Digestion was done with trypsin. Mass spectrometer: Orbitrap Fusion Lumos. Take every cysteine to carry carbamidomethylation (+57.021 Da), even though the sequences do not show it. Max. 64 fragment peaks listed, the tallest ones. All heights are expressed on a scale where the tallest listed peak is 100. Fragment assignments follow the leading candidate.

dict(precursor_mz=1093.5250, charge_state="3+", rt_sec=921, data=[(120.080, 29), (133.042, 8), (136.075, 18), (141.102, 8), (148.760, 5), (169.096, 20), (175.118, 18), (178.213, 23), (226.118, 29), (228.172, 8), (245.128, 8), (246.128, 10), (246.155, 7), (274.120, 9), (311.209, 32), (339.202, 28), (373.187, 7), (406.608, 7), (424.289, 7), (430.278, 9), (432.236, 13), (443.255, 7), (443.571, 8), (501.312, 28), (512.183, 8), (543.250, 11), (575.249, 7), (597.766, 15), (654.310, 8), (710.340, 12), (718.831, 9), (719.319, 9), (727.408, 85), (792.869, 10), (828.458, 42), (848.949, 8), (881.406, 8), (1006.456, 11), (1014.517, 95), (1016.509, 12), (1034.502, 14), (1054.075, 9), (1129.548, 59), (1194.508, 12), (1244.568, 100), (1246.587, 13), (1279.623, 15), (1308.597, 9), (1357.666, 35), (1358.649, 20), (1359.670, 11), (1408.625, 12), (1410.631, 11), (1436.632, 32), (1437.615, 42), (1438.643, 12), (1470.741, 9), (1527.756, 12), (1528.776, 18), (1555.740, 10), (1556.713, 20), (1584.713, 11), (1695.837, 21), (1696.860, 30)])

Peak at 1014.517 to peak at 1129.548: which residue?
The gap is 115.031, which matches aspartate (D), residue mass 115.027.

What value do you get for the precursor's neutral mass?
First m/z − 1.00728, then × 3: 3277.553 Da.

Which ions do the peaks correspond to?
120.080 F immonium
133.042 C(cam) immonium
136.075 Y immonium
141.102 internal PA-CO
169.096 internal PA
175.118 y1
226.118 internal PAG
245.128 internal FP
246.128 internal CI-CO
274.120 internal CI
339.202 internal PAGL
373.187 internal FPAG
430.278 y4
432.236 b3
501.312 y5
597.766 b10++
654.310 b11++
718.831 b12++
727.408 y7
828.458 y8
1014.517 y10
1034.502 b9
1129.548 y11
1194.508 b10
1244.568 y12
1357.666 y13
1436.632 b12
1470.741 y14
1527.756 y15
1695.837 y17

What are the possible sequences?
{"QFRPPMGGYCIEFPAGLIDDGETPEAAALR": "99%"}

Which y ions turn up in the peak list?
y1, y4, y5, y7, y8, y10, y11, y12, y13, y14, y15 and y17.

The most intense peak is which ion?
The ion at m/z 1244.568 is y12, corresponding to the last 12 residues (DDGETPEAAALR), charge 1+.

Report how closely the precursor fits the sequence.
Theoretical m/z = 1093.5251, thus error = -0.1 ppm.